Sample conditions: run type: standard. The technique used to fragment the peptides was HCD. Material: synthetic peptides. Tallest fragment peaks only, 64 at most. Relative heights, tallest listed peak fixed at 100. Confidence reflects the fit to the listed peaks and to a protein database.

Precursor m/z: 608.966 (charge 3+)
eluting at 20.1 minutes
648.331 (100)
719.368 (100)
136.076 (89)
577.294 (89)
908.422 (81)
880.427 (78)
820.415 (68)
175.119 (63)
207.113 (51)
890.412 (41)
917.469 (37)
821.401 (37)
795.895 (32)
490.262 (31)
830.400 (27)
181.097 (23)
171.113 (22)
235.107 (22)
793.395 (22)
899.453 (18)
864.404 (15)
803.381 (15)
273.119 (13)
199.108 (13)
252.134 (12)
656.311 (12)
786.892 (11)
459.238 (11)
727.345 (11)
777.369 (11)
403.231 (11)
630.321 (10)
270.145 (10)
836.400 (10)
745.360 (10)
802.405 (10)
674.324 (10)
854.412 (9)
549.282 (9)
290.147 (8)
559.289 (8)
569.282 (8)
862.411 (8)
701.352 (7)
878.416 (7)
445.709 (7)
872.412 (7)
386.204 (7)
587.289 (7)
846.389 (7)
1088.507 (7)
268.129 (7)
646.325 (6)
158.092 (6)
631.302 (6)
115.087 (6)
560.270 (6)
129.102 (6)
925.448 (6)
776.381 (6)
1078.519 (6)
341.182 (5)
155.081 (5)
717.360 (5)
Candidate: YASARGGGTSPTAASSLDR
Est. probability: 99%
Other candidates: none close
Modified residues: none
Molecular formula: C74H121N25O29
Calculated mass: 1823.8762 Da
Bond coverage: 11 of 18
Order not shown by the fragments: Y1-A2, S3-R5, G6-S10
Matched peaks:
- 648.331: y6
- 719.368: y7
- 136.076: imm(Y)
- 577.294: y5
- 908.422: b10
- 880.427: a10
- 820.415: y8
- 175.119: y1
- 207.113: a2
- 890.412: b10-H2O
- 917.469: y9
- 795.895: y17^2+
- 490.262: y4
- 181.097: internal PT-H2O
- 171.113: internal PT-CO
- 235.107: b2
- 899.453: y9-H2O
- 803.381: b9-H2O
- 273.119: y2-NH3
- 199.108: internal PT
- 252.134: internal PTA-H2O
- 786.892: y17-H2O^2+
- 459.238: y9^2+
- 403.231: y3
- 630.321: y6-H2O
- 270.145: internal PTA
- 802.405: y8-H2O
- 549.282: b5
- 290.147: y2
- 559.289: y5-H2O
- 701.352: y7-H2O
- 445.709: b10-H2O^2+
- 386.204: y3-NH3
- 1088.507: b12-H2O
- 158.092: y1-NH3
- 631.302: y6-NH3
- 560.270: y5-NH3
- 341.182: internal PTAA